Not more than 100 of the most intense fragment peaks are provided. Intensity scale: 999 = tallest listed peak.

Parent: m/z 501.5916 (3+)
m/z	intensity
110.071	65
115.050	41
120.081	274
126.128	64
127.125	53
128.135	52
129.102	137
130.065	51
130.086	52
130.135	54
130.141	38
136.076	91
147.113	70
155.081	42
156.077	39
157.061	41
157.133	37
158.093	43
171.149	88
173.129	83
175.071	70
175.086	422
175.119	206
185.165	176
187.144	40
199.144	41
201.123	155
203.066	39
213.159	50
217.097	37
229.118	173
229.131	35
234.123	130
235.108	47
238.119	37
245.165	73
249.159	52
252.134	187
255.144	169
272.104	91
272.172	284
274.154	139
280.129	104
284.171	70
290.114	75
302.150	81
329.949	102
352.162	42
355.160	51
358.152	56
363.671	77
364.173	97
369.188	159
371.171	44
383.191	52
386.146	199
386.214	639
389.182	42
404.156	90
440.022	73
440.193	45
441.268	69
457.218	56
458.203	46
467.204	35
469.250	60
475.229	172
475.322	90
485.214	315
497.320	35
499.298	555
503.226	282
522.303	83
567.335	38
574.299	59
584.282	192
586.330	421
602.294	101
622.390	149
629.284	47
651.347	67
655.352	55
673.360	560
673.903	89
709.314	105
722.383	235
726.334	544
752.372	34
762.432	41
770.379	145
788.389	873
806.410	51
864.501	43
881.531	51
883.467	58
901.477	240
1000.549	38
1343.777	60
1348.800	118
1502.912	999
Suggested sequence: GGSW[Oxidation]VVIDSSINPR - 90%
Theoretical neutral mass: 1501.7525 Da
Precursor error: +0.3 ppm
Bonds covered: 12 of 13
Residues whose order the peaks leave open: none
Annotated peaks:
788.389 → y7
386.214 → y3
673.360 → y6
499.298 → y4
586.330 → y5
485.214 → b5-H2O
272.172 → y2
503.226 → b5
901.477 → y8
175.119 → y1
386.146 → b4-H2O
584.282 → b6-H2O
185.165 → internal VI-CO
229.118 → internal ID
475.229 → a5
255.144 → y2-NH3
369.188 → y3-NH3
201.123 → internal SI
770.379 → y7-H2O
274.154 → internal W[Oxidation]V-CO
602.294 → b6
272.104 → internal SW[Oxidation]-H2O
404.156 → b4
171.149 → internal VV-CO
173.129 → internal SI-CO
302.150 → internal W[Oxidation]V
290.114 → internal SW[Oxidation]
175.071 → internal SS
651.347 → y11^2+
574.299 → a6
883.467 → y8-H2O
655.352 → y6-H2O
213.159 → internal VI
371.171 → internal SW[Oxidation]V-H2O
158.093 → y1-NH3
389.182 → internal SW[Oxidation]V
157.061 → internal SS-H2O
115.050 → b2
199.144 → internal VV
203.066 → internal DS
1000.549 → y9

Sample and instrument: The specimen is from Homo sapiens. Experimental condition: strain: HEK293T; material: cell lysate pulldown; extract: neutravidin affinity pulldown. Digestion enzyme: trypsin. Mass spectrometer used: Orbitrap Exploris 480. Processing: isotope clusters collapsed and converted to charge 1; other peaks left as measured.